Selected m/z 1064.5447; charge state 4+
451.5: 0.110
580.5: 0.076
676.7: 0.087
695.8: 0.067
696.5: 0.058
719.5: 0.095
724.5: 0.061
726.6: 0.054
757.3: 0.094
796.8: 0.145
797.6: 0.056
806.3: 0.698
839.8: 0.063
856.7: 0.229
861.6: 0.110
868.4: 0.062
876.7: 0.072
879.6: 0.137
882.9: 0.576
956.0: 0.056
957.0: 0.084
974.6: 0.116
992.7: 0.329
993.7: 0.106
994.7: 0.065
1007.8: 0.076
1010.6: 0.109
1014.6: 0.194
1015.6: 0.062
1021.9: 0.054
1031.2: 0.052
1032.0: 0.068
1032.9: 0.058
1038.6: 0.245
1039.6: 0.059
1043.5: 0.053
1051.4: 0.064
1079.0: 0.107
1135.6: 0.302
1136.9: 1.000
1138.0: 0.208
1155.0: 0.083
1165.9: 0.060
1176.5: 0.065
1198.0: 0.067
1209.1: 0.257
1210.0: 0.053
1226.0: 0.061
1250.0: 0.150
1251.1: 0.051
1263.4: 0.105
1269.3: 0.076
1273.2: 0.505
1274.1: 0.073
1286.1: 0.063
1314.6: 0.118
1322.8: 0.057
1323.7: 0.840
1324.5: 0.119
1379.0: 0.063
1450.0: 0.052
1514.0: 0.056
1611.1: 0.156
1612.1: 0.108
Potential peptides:
- [+304.2071]-EEAQSLEDLAGFK[+304.2071]ELFQTPGPSEESMTDEK[+304.2071] | very likely, 90%
Cleavages seen: 10 of 29 | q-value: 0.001 | Protein's organism: Homo sapiens | Measured neutral mass: 4254.150 Da
Ion assignments: 806.3 [y12++] | 1273.2 [b17++] | 1135.6 [b15++] | 1209.1 [b16++] | 856.7 [y13++] | 1014.6 [y6] | 1611.1 [y12] | 796.8 [y4] | 1314.6 [b18-H2O++] | 451.5 [y1] | 1612.1 [y12 isotope] | 1079.0 [b14++] | 580.5 [y2] | 1015.6 [y6 isotope] | 797.6 [y4 isotope] | 1514.0 [y11]

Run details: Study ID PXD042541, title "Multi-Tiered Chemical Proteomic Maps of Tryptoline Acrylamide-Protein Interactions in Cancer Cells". Source organism: Homo sapiens. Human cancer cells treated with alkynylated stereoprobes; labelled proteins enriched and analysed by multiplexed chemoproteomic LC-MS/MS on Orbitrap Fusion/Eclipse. Experimental condition: strain: Ramos; material: cells. Protease: trypsin. Fragmentation technique: CID. MS2 resolution: low (0.5 m/z tolerance).